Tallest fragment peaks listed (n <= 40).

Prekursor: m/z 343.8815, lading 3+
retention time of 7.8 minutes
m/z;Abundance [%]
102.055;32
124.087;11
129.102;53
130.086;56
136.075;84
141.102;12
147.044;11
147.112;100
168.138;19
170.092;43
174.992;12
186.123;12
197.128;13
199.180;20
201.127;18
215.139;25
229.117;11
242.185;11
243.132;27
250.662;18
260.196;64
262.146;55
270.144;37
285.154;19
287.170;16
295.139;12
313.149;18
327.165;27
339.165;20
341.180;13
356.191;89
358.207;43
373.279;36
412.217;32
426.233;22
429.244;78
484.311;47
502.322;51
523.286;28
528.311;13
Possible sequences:
  (cam)-TKAAVELLK [moderate]
  TK(cam)AAVELLK [very low]
Precursor neutral mass: 1028.623 Da
Assigned peaks under the best match: 102.055 immonium E, 129.102 y(1)-H2O+, 130.086 y(1)-NH3+, 147.112 y(1)+, 215.139 int(EL-CO), 229.117 int(VE), 242.185 y(2)-H2O+, 243.132 int(EL), 260.196 y(2)+, 270.144 b(2)-NH3+, 287.170 b(2)+, 341.180 b(3)-NH3+, 358.207 b(3)+, 373.279 y(3)+, 412.217 b(4)-NH3+, 429.244 b(4)+, 484.311 y(4)-H2O+, 502.322 y(4)+, 528.311 b(5)+

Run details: Species in the dataset: Dictyostelium discoideum and Salmonella enterica subsp. enterica serovar Typhimurium str. 14028S. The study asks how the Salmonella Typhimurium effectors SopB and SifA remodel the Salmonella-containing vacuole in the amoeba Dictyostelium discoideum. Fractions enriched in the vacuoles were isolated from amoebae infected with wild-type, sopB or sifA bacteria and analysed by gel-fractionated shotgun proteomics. The sample: fraction: gel slice 6. Protease used: trypsin. MS2 spectra: HCD, acquired on Q Exactive.